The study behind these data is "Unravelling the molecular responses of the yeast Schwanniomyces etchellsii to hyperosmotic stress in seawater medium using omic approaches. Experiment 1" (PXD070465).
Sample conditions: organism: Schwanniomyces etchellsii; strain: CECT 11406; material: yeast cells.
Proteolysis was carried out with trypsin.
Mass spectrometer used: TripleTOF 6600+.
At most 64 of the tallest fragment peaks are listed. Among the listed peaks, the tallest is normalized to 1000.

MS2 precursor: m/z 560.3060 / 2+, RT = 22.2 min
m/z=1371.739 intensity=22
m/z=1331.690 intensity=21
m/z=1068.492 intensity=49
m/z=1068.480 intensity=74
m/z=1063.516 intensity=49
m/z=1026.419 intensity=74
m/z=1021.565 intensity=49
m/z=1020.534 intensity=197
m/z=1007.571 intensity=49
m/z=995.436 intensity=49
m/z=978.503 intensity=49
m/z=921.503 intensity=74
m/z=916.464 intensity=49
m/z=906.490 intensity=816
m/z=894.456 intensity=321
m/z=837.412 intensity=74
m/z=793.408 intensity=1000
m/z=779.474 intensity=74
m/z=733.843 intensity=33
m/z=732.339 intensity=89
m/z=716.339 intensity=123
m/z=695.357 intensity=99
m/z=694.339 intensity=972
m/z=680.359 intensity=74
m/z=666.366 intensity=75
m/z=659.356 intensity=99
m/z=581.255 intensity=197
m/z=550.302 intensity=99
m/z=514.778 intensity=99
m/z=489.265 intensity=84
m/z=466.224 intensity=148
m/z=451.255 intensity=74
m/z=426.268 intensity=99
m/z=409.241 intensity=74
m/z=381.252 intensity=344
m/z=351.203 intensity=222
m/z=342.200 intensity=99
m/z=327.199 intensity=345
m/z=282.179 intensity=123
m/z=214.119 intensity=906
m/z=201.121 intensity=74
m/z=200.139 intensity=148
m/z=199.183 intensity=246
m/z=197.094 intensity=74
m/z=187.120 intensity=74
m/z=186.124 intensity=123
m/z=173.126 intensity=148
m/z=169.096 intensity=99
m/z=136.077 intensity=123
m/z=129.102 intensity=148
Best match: VNIVIDDGFK
Chance of being right: 99%
Formula: C51H82N12O16
Mass error: +0.2 ppm
Intensity explained: 60%
Backbone bonds with an ion: 7 of 9
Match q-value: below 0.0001
Ions assigned: 351.20 (y3), 466.22 (y4), 581.26 (y5), 694.34 (y6), 793.41 (y7), 906.49 (y8), 1020.53 (y9), 214.12 (b2), 327.20 (b3), 426.27 (b4), 129.10 (y1-H2O), 197.09 (b2-NH3), 409.24 (b4-NH3), 186.12 (a2)